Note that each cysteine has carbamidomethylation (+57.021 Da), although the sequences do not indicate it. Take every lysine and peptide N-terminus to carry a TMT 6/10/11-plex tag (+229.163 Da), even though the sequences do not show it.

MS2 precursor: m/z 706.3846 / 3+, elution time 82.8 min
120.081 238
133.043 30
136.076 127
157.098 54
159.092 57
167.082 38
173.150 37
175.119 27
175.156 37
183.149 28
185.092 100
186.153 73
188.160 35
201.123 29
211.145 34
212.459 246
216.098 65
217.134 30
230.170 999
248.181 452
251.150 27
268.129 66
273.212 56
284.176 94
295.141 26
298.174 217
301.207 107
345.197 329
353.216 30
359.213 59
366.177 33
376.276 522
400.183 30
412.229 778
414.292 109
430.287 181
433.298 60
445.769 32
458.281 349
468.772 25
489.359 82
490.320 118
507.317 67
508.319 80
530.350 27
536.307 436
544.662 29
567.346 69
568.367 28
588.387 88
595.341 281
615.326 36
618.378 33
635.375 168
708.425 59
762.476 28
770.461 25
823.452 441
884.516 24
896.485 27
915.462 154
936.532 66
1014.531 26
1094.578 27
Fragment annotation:
y1 +K 376.276
y2 +C 536.307
y3 +V 635.375
y5 +NF 896.485
b1 +D 345.197
b2 +I 458.281
b3 +H 595.341
b3 2+ 298.174
b4 +L 708.425
b5 +D 823.452
b5 2+ 412.229
b6 +L 936.532
b6 2+ 468.772
a2 430.287
a3 567.346
int(PS-CO) 157.098
int(PS-H2O) 167.082
int(LP-CO) 183.149
int(PS) 185.092
int(LP) 211.145
int(TN) 216.098
int(IH) 251.150
int(HLD) 366.177
int(PSTN) 400.183
immonium F 120.081
immonium C(cam) 133.043
tag ion 230.170
Ranking: {"DIHLDLPSTNFVCK": "99%"}
Precursor mass error: -3.4 ppm | Explained intensity: 68% | Backbone bonds with an ion: 10 of 13 | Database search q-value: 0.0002 | From protein: Protein SON (Son, Q9QX47) | Protein's organism: Mus musculus | Neutral mass: 2116.132 Da

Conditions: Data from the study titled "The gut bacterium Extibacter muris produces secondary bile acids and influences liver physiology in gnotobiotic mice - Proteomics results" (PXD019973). The sample is from Mus musculus. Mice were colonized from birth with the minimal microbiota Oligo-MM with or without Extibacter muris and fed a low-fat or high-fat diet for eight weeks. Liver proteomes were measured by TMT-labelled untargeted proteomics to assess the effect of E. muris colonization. Recorded for this sample: material: liver. Proteins were subjected to digestion with trypsin. The data come from Q Exactive HF.